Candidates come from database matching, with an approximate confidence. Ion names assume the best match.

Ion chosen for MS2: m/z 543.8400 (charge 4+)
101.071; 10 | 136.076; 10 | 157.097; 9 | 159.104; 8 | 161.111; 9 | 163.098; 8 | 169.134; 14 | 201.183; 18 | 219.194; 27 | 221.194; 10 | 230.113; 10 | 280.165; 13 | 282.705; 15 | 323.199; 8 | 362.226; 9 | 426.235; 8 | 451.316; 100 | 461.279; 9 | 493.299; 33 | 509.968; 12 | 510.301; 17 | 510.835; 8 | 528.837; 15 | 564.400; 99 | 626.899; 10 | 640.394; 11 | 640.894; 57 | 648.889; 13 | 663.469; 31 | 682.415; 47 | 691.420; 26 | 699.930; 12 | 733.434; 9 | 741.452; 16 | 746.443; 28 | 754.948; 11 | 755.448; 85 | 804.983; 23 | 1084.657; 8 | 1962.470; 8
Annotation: 451.32 = y1, 564.40 = y2, 282.71 = y2²⁺, 663.47 = y3, 493.30 = b3²⁺, 1084.66 = b4, 640.89 = b6²⁺, 691.42 = b7²⁺, 755.45 = b8²⁺, 804.98 = b9²⁺, 682.42 = b7-H2O²⁺, 746.44 = b8-H2O²⁺, 230.11 = int TQ, 426.24 = int PVTQ, 101.07 = imm(Q)
Matches:
#1 (itraq8)-K(itraq8)TM(ox)VPVTQVLK(itraq8) (99%)
Elemental formula: C77[13C]21H174N23[15N]3O25S
Backbone bonds with an ion: 7 of 10
Neutral mass: 2171.331 Da

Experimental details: Sampled organism(s): Phaeodactylum tricornutum. The sample: material: cells; fraction: fraction 3. Mass spectrometer used: LTQ Orbitrap Velos.